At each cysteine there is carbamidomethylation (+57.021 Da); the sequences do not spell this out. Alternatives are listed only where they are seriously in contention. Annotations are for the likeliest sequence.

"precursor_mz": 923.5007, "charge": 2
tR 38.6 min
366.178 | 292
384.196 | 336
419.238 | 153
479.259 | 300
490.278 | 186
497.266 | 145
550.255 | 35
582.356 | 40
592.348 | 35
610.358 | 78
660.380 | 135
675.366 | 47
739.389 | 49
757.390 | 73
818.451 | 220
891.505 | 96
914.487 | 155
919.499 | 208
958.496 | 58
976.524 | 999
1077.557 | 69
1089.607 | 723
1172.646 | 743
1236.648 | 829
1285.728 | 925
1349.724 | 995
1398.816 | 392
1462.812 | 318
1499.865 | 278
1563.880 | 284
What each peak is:
366.178	b(4)-H2O
419.238	y(3)
479.259	b(5)-H2O
490.278	y(4)
497.266	b(5)
592.348	b(6)-H2O
610.358	b(6)
660.380	y(6)
675.366	y(13)^2+
739.389	b(7)-H2O
757.390	b(7)
818.451	y(8)
891.505	p-CH4SO^2+
914.487	p-H2O^2+
919.499	y(9)
976.524	y(10)
1089.607	y(11)
1172.646	y(12)-CH4SO
1236.648	y(12)
1285.728	y(13)-CH4SO
1349.724	y(13)
1398.816	y(14)-CH4SO
1462.812	y(14)
1499.865	y(15)-CH4SO
1563.880	y(15)
Top hit: PNATIIM[Oxidation]LGTGTGIAPFR
Confidence in the match: confident
PTMs: oxidation on M7
Precursor neutral mass: 1844.987 Da
Termini: one end was not made by the enzyme

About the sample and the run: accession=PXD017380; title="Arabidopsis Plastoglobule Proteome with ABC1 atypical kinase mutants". Material from Arabidopsis thaliana was analysed. The study asks how loss of ABC1 atypical kinases changes the protein composition of chloroplast plastoglobules and thylakoids in Arabidopsis. Wild type and null mutants abc1k1, abc1k3 and abc1k6 were grown on soil, and plastoglobule and thylakoid proteins were separated on two gels (biological replicates). Each lane was cut into gel slices and analysed by label-free LC-MS/MS. Peptides were generated by digestion with trypsin. Data acquired on Q Exactive.